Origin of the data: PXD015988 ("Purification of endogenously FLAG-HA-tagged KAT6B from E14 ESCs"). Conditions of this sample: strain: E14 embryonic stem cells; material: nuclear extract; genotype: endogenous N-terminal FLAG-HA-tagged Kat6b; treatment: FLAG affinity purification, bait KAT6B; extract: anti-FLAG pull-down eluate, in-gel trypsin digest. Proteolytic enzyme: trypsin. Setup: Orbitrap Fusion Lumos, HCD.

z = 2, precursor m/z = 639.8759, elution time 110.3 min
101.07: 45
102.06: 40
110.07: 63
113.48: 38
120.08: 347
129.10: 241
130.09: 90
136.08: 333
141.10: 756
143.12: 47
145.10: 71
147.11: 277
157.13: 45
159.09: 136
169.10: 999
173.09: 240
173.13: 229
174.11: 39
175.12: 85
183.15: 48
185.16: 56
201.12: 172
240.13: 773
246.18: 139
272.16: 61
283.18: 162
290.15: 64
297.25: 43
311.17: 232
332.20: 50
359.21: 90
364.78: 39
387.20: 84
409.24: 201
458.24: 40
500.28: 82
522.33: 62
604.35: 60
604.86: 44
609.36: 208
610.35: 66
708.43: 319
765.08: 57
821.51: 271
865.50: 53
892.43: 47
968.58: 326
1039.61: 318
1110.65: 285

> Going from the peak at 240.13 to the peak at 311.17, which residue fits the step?
The gap amounts to 71.04; the matching residue is alanine (A) at residue mass 71.04.

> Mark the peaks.
147.11 y1
246.18 y2
409.24 y3
522.33 y4
609.36 y5
708.43 y6
821.51 y7
968.58 y8
1039.61 y9
1110.65 y10
604.35 y11^2+
169.10 b2
240.13 b3
311.17 b4
458.24 b5
129.10 y1-H2O
130.09 y1-NH3
141.10 a2
283.18 a4
173.13 int. SL-CO
201.12 int. SL
290.15 int. AAF
332.20 int. AFL
387.20 int. PAAF
500.28 int. PAAFL
120.08 imm. F
136.08 imm. Y

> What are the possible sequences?
#1 APAAFLVSLYVK - very high